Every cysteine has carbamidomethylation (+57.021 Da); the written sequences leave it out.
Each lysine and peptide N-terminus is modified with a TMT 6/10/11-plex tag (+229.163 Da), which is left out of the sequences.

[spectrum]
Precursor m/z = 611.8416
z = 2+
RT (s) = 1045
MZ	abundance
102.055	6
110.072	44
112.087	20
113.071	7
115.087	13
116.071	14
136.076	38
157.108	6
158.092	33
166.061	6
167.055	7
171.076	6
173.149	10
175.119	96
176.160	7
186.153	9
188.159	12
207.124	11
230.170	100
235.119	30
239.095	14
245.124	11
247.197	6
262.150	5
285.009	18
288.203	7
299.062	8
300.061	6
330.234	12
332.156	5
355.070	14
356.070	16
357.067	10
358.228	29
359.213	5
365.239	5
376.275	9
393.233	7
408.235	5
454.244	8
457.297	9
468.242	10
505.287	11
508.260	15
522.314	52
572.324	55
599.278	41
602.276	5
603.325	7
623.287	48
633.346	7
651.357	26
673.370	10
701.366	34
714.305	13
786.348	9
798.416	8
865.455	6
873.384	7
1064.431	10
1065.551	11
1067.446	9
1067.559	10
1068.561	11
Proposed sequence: QVN[+0.9840]EPHIR
Certainty: 0.99
Intensity explained: 58%
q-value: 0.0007
Protein match: Collagen alpha-1(VI) chain (COL6A1, P12109)
Protein's organism: Homo sapiens
Observed mass: 1221.669 Da
Peak assignments:
102.055: imm E
110.072: imm H
112.087: imm R-NH3
157.108: y1-H2O+
158.092: y1-NH3+
175.119: y1+
207.124: PH-CO internal
230.170: cleaved tag
235.119: PH internal
288.203: y2+
330.234: a1+
358.228: b1+
408.235: y3-NH3+
457.297: b2+
468.242: b6++
505.287: y4-NH3+
522.314: y4+
572.324: b3+
603.325: parent-NH3++
633.346: y5-H2O+
651.357: y5+
673.370: a4+
701.366: b4+
798.416: b5+
865.455: y7+

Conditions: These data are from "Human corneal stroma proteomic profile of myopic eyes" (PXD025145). Sampled organism(s): Homo sapiens. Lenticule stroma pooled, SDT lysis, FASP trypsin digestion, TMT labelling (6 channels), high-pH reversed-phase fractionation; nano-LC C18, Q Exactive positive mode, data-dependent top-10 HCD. Experimental condition: run type: fraction series; material: corneal stroma tissue (surgical lenticule); clinical group: myopia; tmt channels: low myopia (3 pools) and high myopia (3 pools); fraction: fraction 2. Proteins were proteolysed with trypsin. Fragmentation: HCD; instrument: Q Exactive.